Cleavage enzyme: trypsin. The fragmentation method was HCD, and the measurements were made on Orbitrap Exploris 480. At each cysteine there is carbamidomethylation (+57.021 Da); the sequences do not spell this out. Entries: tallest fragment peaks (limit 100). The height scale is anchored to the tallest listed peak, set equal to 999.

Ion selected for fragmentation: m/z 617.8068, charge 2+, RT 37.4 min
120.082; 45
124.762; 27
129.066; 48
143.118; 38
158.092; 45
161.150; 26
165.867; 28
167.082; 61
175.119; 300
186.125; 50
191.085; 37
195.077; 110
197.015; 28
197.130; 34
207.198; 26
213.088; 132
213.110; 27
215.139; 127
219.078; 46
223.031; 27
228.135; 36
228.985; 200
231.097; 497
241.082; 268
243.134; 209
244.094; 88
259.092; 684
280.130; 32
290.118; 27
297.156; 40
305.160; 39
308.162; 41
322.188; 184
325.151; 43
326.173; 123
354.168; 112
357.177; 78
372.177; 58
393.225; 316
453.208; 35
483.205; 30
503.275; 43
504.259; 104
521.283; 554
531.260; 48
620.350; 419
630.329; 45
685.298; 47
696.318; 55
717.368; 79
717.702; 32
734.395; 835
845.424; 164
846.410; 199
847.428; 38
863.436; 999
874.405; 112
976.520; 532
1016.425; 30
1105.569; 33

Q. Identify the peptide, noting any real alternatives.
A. EEIENVQAFR (confidence 0.99)

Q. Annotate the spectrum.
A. Imm-F at 120.082; y1-NH3+ at 158.092; y1+ at 175.119; int(EI-CO) at 215.139; int(VQ) at 228.135; a2+ at 231.097; b2-H2O+ at 241.082; int(EI) at 243.134; int(EN) at 244.094; b2+ at 259.092; y2-NH3+ at 305.160; y2+ at 322.188; b3-H2O+ at 354.168; int(IEN) at 357.177; b3+ at 372.177; y3+ at 393.225; b4-H2O+ at 483.205; y4-H2O+ at 503.275; y4-NH3+ at 504.259; y4+ at 521.283; y5+ at 620.350; b6-H2O+ at 696.318; y6-NH3+ at 717.368; y6+ at 734.395; y7-H2O+ at 845.424; y7-NH3+ at 846.410; y7+ at 863.436; y8+ at 976.520; y9+ at 1105.569

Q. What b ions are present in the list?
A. b2 and b3.